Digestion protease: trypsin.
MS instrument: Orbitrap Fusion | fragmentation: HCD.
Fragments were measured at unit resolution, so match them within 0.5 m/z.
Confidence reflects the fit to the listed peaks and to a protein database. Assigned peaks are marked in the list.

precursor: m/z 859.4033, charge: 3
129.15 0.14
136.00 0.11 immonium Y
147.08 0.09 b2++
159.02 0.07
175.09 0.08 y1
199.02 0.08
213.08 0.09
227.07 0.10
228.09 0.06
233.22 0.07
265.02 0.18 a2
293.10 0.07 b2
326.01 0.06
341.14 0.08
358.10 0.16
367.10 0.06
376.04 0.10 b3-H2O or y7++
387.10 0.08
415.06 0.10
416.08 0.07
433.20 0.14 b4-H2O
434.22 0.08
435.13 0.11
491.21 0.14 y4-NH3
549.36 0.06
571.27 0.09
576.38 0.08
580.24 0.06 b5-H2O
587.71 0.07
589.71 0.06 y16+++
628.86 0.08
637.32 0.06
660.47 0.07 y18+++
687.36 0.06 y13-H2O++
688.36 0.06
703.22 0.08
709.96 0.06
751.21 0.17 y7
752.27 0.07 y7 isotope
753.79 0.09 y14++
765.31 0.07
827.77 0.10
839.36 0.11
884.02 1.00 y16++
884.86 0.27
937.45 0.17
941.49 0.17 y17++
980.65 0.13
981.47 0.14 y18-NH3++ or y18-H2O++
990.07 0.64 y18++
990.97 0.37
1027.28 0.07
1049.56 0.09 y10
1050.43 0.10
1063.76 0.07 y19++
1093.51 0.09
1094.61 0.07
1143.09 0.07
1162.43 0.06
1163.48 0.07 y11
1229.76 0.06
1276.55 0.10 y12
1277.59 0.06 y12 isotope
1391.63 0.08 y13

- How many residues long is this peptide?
  Length: 23 residues.

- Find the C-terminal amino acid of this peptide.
  Arginine (R).

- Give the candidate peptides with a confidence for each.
  EYTGFPDPYDDLNLGKGEGVAYR - 99%

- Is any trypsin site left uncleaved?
  1, located after K16.

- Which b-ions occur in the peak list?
  b2.

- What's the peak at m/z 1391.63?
  The ion y13 gives the peak at m/z 1391.63; it corresponds to the last 13 residues (DLNLGKGEGVAYR), charge 1+.